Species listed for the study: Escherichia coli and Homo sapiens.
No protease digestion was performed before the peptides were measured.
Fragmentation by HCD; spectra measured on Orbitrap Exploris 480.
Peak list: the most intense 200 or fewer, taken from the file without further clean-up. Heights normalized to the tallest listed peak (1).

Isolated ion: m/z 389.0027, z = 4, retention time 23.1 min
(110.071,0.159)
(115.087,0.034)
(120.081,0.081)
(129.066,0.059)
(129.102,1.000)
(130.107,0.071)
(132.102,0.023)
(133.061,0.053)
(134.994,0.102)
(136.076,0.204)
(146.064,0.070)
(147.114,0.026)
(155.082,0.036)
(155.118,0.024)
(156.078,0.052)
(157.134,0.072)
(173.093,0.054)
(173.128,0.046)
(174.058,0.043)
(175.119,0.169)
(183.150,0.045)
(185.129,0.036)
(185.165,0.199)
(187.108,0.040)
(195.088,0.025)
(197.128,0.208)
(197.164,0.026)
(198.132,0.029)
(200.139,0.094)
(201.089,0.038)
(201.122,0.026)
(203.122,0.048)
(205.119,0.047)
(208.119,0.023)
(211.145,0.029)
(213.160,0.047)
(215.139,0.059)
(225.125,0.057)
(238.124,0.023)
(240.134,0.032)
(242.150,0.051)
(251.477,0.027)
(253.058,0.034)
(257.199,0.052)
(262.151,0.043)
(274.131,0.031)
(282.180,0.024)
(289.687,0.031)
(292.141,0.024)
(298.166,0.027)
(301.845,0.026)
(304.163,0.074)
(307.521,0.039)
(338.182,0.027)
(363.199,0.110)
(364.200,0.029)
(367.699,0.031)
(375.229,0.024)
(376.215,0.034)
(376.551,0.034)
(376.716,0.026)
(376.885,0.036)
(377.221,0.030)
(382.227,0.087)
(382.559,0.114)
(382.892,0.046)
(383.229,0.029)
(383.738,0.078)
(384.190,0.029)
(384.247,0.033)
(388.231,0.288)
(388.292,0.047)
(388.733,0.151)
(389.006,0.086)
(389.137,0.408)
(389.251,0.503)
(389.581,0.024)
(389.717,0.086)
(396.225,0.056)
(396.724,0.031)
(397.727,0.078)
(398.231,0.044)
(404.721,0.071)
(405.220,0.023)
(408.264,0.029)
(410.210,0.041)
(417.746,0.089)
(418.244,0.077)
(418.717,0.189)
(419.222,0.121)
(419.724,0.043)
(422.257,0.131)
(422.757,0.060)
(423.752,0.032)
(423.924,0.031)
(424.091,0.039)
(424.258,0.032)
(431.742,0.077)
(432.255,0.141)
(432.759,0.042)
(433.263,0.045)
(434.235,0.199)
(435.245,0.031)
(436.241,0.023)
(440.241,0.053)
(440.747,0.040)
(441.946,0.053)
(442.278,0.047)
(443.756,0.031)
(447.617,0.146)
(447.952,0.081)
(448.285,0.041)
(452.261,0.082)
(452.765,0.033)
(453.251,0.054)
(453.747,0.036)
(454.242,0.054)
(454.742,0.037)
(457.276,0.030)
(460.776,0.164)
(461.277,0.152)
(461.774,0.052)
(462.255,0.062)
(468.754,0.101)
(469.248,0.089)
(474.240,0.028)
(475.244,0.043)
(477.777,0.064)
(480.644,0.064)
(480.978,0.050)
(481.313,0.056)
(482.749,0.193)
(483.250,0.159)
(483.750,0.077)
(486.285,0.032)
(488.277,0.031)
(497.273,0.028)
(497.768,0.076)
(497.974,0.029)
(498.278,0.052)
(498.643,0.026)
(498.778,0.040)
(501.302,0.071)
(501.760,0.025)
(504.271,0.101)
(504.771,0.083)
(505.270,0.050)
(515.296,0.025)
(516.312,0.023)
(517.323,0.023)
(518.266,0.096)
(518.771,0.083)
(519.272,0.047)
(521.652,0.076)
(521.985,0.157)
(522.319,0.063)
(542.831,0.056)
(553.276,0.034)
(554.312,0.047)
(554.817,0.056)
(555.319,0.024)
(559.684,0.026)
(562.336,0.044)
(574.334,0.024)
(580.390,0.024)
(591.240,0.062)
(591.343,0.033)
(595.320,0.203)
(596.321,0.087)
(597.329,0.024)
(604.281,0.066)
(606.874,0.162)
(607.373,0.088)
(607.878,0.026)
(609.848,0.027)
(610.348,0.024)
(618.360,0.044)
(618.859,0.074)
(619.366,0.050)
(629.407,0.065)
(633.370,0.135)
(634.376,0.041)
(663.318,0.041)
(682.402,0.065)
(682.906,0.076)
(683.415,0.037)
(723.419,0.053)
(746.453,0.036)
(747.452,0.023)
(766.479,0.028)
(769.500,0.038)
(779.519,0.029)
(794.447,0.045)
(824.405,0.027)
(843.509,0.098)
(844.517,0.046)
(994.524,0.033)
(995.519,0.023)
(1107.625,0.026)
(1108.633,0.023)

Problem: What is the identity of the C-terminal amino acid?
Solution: Arginine (R)

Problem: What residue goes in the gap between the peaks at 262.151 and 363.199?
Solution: Observed 101.048, residue mass 101.048, matched to threonine (T).

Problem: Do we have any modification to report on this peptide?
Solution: Nope.

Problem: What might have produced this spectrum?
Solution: LVKKIQPLAKATSR
Probability correct: 0.99
Alternative assignments: n/a

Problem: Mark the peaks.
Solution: 175.119: y1; 185.165: a2; 213.160: b2; 262.151: y2; 363.199: y3; 364.200: y3 M+1; 389.006: parent 4+; 422.257: y8 2+; 422.757: y8 2+ M+1; 434.235: y4; 447.617: y12 3+; 447.952: y12 3+ M+1; 448.285: y12 3+ M+2; 477.777: y9-NH3 2+; 480.644: y13 3+; 480.978: y13 3+ M+1; 481.313: y13 3+ M+2; 486.285: y9 2+; 542.831: y10 2+; 562.336: y5; 606.874: y11 2+; 607.373: y11 2+ M+1; 607.878: y11 2+ M+2; 633.370: y6; 634.376: y6 M+1; 746.453: y7; 747.452: y7 M+1; 843.509: y8; 844.517: y8 M+1

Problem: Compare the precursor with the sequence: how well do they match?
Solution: Since the calculated m/z is 389.0029, the error works out to -0.5 ppm.

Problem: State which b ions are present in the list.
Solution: b2.

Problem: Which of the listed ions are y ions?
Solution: y1, y2, y3, y4, y5, y6, y7, y8, y9, y10, y11, y12 and y13.

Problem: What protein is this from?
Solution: Trifunctional purine biosynthetic protein adenosine-3 (GART, P22102, Homo sapiens), residues 450 to 463.